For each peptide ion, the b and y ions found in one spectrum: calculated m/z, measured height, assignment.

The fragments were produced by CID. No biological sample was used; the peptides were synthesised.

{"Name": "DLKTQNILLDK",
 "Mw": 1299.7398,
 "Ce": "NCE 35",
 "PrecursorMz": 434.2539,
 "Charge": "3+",
 "mass": [488.308, 536.822, 407.227, 375.224, 700.362, 350.685, 586.320, 229.118, 601.392, 358.221, 577.824, 520.311, 463.769, 357.213, 813.446, 715.435, 244.658, 593.364, 293.663, 262.140, 301.200, 147.113, 188.116, 179.110, 926.531, 843.493, 944.541],
 "abundance": [100.0, 90.5, 48.0, 30.5, 29.4, 17.2, 16.7, 15.2, 11.6, 8.4, 5.9, 5.0, 5.0, 4.9, 4.5, 4.5, 4.4, 3.9, 3.7, 3.6, 3.1, 2.5, 0.4, 0.4, 0.3, 0.2, 0.1],
 "ion": ["y4", "y9 2+", "b7 2+", "y3", "b6", "b6 2+", "b5", "b2", "y5", "y6 2+", "b10 2+", "b9 2+", "b8 2+", "b3", "b7", "y6", "y4 2+", "y10 2+", "b5 2+", "y2", "y5 2+", "y1", "y3 2+", "b3 2+", "b8", "y7", "y8"]}

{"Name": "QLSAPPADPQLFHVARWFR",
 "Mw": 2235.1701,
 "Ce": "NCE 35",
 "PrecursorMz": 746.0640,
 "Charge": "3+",
 "mass": [918.986, 728.902, 870.460, 954.505, 735.405, 786.415, 242.150, 680.375, 665.362, 780.389, 701.859, 664.368, 786.912, 400.219, 864.963, 958.002, 1031.536, 971.532, 329.182, 821.934, 486.270, 877.441, 1231.685, 497.272, 508.267, 1456.796, 834.473, 1118.584, 1118.601, 322.187, 417.740, 368.206, 332.688, 1836.966, 751.394, 1265.652],
 "abundance": [100.0, 19.0, 9.5, 9.3, 5.3, 1.8, 1.7, 1.6, 1.4, 1.4, 1.3, 1.2, 1.2, 1.0, 1.0, 1.0, 1.0, 1.0, 0.8, 0.8, 0.6, 0.4, 0.4, 0.4, 0.3, 0.2, 0.2, 0.2, 0.2, 0.2, 0.2, 0.1, 0.1, 0.1, 0.1, 0.1],
 "ion": ["y15 2+", "y11 2+", "y14 2+", "y16 2+", "y5", "y12 2+", "b2", "y10 2+", "b7", "b8", "b13 2+", "y4", "b15 2+", "b4", "b16 2+", "b17 2+", "b18 2+", "y7", "b3", "y13 2+", "y7 2+", "b9", "y9", "b5", "y3", "y11", "y6", "b11", "y8", "y2", "y6 2+", "y5 2+", "y4 2+", "y15", "b14 2+", "b12"]}

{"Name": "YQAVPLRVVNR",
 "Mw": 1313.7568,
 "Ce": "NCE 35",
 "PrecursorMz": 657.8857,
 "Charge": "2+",
 "mass": [363.166, 292.129, 1140.652, 853.537, 427.272, 512.325, 487.299, 828.473, 462.235, 1026.609, 476.806, 1023.642, 576.354, 927.541, 388.230, 289.162, 643.400, 952.605, 322.204, 756.484, 559.287, 570.830, 672.372, 414.740, 1151.701],
 "abundance": [100.0, 80.5, 48.0, 30.3, 17.5, 15.4, 13.3, 10.6, 10.6, 9.4, 9.1, 9.1, 6.7, 6.3, 5.1, 3.2, 2.4, 2.1, 1.7, 1.5, 1.4, 1.4, 0.8, 0.3, 0.3],
 "ion": ["b3", "b2", "b10", "y7", "y7 2+", "y9 2+", "y4", "b7", "b4", "b9", "y8 2+", "y9", "y10 2+", "b8", "y3", "y2", "y5", "y8", "y5 2+", "y6", "b5", "b10 2+", "b6", "b7 2+", "y10"]}

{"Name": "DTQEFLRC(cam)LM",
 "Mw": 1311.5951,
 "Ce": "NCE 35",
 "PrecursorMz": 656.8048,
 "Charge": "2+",
 "mass": [582.279, 525.737, 579.274, 890.437, 1050.467, 1163.551, 734.336, 692.358, 839.427, 423.173, 548.768, 621.251, 968.469, 474.183, 263.142, 599.291, 445.722, 1096.528, 345.140, 217.082, 484.738, 420.217],
 "abundance": [100.0, 37.1, 25.0, 21.1, 20.0, 16.9, 13.7, 9.9, 9.6, 8.2, 6.7, 5.6, 5.1, 4.8, 2.5, 1.1, 1.1, 1.0, 0.8, 0.3, 0.2, 0.2],
 "ion": ["b9 2+", "b8 2+", "y4", "b7", "b8", "b9", "b6", "y5", "y6", "y3", "y8 2+", "b5", "y7", "b4", "y2", "y9 2+", "b7 2+", "y8", "b3", "b2", "y7 2+", "y6 2+"]}